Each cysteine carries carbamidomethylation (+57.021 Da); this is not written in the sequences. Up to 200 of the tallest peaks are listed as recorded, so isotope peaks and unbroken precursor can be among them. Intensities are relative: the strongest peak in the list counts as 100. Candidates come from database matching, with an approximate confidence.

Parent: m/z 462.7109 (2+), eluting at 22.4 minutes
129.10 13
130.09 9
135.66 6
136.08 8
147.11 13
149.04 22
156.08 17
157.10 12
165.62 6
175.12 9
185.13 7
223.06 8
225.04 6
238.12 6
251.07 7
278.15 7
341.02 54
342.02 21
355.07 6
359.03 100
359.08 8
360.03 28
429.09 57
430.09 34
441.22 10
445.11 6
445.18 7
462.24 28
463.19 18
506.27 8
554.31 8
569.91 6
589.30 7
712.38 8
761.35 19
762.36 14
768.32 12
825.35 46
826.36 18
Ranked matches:
  VGDM[Oxidation]VEMK	99%
Modifications: oxidation on M4 | Error: -2.2 ppm | Matched intensity: 26% | Cleavages seen: 5 of 7 | Organism: Aspergillus oryzae | Order taken from the database: D3-M4, V5-E6
Matched peaks: 825.35 -> y7, 761.35 -> y7-64, 826.36 -> y7 isotope, 762.36 -> y7-64 isotope, 147.11 -> y1, 129.10 -> a2, 768.32 -> y6, 157.10 -> b2, 130.09 -> y1-17, 506.27 -> y4, 278.15 -> y2, 589.30 -> y5-64

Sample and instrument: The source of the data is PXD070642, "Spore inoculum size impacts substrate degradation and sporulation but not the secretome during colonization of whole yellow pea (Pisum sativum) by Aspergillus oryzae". The study's record names Lathyrus oleraceus and Aspergillus oryzae RIB40. Recorded for this sample: material: aqueous extract of colonized pea; time: 7 days; medium: whole yellow pea (solid-state fermentation). Digest: trypsin. The mass spectrometer was Orbitrap Exploris 480.